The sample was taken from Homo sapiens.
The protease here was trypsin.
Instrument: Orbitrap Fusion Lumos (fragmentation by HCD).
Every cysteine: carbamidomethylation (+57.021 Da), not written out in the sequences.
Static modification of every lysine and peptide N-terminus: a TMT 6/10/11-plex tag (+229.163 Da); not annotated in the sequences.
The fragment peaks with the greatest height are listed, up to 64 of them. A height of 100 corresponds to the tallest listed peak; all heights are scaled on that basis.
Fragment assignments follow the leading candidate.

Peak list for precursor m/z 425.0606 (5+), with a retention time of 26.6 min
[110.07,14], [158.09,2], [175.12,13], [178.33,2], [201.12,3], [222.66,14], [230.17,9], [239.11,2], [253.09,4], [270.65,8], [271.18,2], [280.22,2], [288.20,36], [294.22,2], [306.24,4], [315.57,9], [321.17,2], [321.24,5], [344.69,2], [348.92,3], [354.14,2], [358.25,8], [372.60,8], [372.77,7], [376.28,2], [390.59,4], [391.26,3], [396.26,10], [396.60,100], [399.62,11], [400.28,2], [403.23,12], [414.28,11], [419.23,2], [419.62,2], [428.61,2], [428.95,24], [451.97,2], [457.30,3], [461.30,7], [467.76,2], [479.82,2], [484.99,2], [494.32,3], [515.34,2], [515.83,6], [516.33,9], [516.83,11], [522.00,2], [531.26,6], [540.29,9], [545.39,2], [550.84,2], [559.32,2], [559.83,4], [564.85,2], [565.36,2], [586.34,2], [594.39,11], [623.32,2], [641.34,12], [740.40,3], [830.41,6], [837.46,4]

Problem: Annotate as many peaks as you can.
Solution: immonium H 110.07 | y1-NH3 158.09 | y1 175.12 | VT internal 201.12 | whole tag 230.17 | TH internal 239.11 | HD internal 253.09 | y4 2+ 270.65 | y2-NH3 271.18 | y2 288.20 | b1 2+ 294.22 | b2 3+ 315.57 | y5 2+ 321.17 | THD internal 354.14 | b3 3+ 358.25 | b4 3+ 396.60 | y3 403.23 | y7 2+ 419.23 | b5 3+ 428.95 | b6 3+ 461.30 | y8 2+ 467.76 | b7 3+ 494.32 | y4 540.29 | b4 2+ 594.39 | y5-H2O 623.32 | y5 641.34 | y6 740.40 | y7 837.46

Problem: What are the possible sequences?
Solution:
1. KKQDPPVTHDLR (high, 99%)